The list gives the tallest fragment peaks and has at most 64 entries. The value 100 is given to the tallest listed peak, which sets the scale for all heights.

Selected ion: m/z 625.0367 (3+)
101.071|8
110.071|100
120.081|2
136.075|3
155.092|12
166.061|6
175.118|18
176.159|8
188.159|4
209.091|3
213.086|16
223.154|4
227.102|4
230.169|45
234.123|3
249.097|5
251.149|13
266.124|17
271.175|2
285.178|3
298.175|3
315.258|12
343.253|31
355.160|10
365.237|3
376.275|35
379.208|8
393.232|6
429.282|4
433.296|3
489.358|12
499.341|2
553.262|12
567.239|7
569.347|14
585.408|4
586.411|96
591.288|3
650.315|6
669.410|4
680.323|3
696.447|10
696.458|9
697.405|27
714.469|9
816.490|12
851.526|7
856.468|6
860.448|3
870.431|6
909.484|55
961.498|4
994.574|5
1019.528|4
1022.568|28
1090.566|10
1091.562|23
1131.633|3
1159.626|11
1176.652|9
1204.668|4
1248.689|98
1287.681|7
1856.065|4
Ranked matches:
1) [+229.1629]-LPEQPDIHQPLK[+229.1629] 99%
Chemical formula: C80[13C]8H143N19[15N]2O23
Error: +0.4 ppm
Intensity explained: 67%
Bonds covered: 9 of 11
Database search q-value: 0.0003
Source protein: FAS1 domain-containing protein (NEMVEDRAFT_v1g238669, A7RJ38)
Location: 42-53
Organism: Nematostella vectensis
Annotated peaks: 101.07 is imm Q | 110.07 is imm H | 209.09 is int. PE-H2O | 213.09 is int. PD | 223.15 is int. IH-CO | 227.10 is int. PE | 230.17 is tag ion | 251.15 is int. IH | 266.12 is int. HQ | 315.26 is a1 | 343.25 is b1 | 355.16 is int. PEQ | 376.28 is y1 | 379.21 is int. IHQ | 489.36 is y2 | 567.24 is int. PEQPD | 569.35 is b3 | 586.41 is y3 | 591.29 is int. PDIHQ | 669.41 is a4 | 680.32 is int. PEQPDI | 696.46 is y4-H2O | 697.41 is b4 | 714.47 is y4 | 851.53 is y5 | 909.48 is b6 | 994.57 is a7 | 1022.57 is b7 | 1131.63 is a8 | 1159.63 is b8 | 1287.68 is b9

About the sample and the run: Organism of origin: Nematostella vectensis. Experimental condition: material: decellularized mesoglea (extracellular matrix). Enzyme used for proteolysis: trypsin. Instrument | Q Exactive.